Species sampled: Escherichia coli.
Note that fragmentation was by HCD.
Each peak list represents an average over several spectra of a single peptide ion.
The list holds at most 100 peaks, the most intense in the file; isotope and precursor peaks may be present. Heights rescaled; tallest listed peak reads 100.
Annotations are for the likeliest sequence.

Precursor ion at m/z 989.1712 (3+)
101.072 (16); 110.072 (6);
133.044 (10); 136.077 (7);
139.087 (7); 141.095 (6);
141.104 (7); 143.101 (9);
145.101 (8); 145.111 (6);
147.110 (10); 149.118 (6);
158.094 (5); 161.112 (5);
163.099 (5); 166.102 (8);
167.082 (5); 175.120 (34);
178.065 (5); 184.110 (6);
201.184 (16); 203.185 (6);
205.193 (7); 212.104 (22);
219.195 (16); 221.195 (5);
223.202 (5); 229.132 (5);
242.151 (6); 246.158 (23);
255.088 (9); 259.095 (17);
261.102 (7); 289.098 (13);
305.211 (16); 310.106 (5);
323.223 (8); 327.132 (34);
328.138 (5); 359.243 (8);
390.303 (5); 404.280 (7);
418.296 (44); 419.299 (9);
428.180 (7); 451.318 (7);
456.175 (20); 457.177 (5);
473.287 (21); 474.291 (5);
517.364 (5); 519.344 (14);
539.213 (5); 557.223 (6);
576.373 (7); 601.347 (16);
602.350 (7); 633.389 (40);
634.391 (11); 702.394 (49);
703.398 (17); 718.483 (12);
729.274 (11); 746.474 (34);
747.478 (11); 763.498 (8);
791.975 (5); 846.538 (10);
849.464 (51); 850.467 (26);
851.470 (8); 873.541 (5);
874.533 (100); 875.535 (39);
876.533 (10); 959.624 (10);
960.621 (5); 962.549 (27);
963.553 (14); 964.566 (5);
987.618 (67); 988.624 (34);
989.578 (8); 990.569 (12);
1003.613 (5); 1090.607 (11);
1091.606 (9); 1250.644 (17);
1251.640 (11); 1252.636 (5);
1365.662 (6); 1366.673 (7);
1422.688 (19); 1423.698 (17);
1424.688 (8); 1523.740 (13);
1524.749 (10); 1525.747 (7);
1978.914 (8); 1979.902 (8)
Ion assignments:
Q immonium 101.072
C(cam) immonium 133.044
y1-NH3 158.094
y1 175.120
internal-PN-CO 184.110
internal-PN 212.104
y2-NH3 229.132
internal-LQ 242.151
y2 246.158
internal-C(cam)Q-CO 261.102
internal-C(cam)Q 289.098
tag ion 305.211
internal-PND 327.132
internal-PND M+1 328.138
y3 359.243
a1 390.303
b1 418.296
b1 M+1 419.299
internal-PNDE 456.175
internal-PNDE M+1 457.177
y4 473.287
y4 M+1 474.291
b2 519.344
internal-PNDET 557.223
b3 576.373
y5 601.347
y5 M+1 602.350
b4 633.389
b4 M+1 634.391
y6 702.394
y6 M+1 703.398
a5 718.483
b5 746.474
b5 M+1 747.478
a6 846.538
y7 849.464
y7 M+1 850.467
y7 M+2 851.470
b6 874.533
b6 M+1 875.535
b6 M+2 876.533
y8 962.549
y8 M+1 963.553
y8 M+2 964.566
y9 1090.607
y9 M+1 1091.606
y10 1250.644
y10 M+1 1251.640
y10 M+2 1252.636
y11 1365.662
y11 M+1 1366.673
y12 1422.688
y12 M+1 1423.698
y12 M+2 1424.688
y13 1523.740
y13 M+1 1524.749
y13 M+2 1525.747
y17 1978.914
y17 M+1 1979.902
Plausible peptides:
* (itraq8)-LTGGLQLPNDETGDC(cam)QLFTQNLAR (firm, 99%)
Mods: an iTRAQ 8-plex tag on the N-terminus and carbamidomethylation on C15; Elemental formula: C119[13C]7H205N36[15N]O43S; Matched intensity: 71%; From protein: D-amino acid dehydrogenase (dadA, P0A6J5); Residues whose order the peaks leave open: P8-E11